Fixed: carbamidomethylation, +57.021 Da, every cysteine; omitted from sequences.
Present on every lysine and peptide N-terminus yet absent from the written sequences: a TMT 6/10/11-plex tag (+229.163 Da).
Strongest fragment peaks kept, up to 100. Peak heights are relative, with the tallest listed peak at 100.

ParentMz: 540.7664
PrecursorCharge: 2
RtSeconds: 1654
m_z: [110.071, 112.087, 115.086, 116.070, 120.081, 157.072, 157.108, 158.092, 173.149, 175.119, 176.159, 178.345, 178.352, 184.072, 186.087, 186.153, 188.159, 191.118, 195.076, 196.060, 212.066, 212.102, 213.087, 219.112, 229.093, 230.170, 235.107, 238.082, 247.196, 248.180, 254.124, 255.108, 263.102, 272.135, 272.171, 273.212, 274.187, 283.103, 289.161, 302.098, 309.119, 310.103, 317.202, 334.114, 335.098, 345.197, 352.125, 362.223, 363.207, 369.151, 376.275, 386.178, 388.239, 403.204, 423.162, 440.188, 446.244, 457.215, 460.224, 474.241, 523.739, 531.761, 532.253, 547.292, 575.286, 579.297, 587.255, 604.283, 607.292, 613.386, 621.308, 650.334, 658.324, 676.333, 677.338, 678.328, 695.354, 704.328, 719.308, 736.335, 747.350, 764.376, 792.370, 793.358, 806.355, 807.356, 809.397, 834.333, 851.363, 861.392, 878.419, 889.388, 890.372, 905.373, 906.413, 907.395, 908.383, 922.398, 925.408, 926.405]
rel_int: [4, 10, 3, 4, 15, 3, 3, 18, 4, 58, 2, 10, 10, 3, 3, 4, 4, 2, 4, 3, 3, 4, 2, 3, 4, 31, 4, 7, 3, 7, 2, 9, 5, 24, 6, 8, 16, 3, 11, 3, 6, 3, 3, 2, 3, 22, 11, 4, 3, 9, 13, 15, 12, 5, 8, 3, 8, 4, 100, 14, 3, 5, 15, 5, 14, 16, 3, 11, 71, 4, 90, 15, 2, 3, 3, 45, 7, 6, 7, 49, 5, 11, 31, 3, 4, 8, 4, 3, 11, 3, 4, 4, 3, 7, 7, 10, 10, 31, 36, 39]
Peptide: DDFANNR [0.99]
Mods: only the fixed ones
Error: -1.5 ppm
Explained intensity: 62%
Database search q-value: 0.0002
Measured neutral mass: 1079.518 Da
Stretches of unproven order: none
Peak annotations: 112.087 immonium R-NH3; 120.081 immonium F; 157.108 y1-H2O; 158.092 y1-NH3; 175.119 y1; 186.087 int. AN; 191.118 int. FA-CO; 219.112 int. FA; 229.093 int. NN; 230.170 tag ion; 235.107 int. DF-CO; 263.102 int. DF; 272.135 y2-NH3; 289.161 y2; 317.202 a1; 345.197 b1; 386.178 y3-NH3; 403.204 y3; 457.215 y4-NH3; 460.224 b2; 474.241 y4; 531.761 precursor-H2O^2; 532.253 precursor-NH3^2; 579.297 a3; 604.283 y5-NH3; 607.292 b3; 621.308 y5; 650.334 a4; 678.328 b4; 719.308 y6-NH3; 736.335 y6; 764.376 a5; 792.370 b5; 878.419 a6; 889.388 b6-NH3; 906.413 b6

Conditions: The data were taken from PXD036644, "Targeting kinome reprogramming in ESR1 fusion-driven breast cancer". The study's record names Homo sapiens and Mus musculus. Cryo-pulverized tumors lysed in 8M urea, LysC/trypsin digested, TMT11 labelled, high-pH RP fractionated (96 to 25 fractions); Fe-NTA phosphopeptide enrichment; Easy-nLC 1200 with Orbitrap Fusion Lumos, HCD. Recorded for this sample: material: patient-derived xenograft tumor; clinical group: ER-positive breast cancer; fraction: 05. Digestion: trypsin. Ion dissociation was performed by HCD.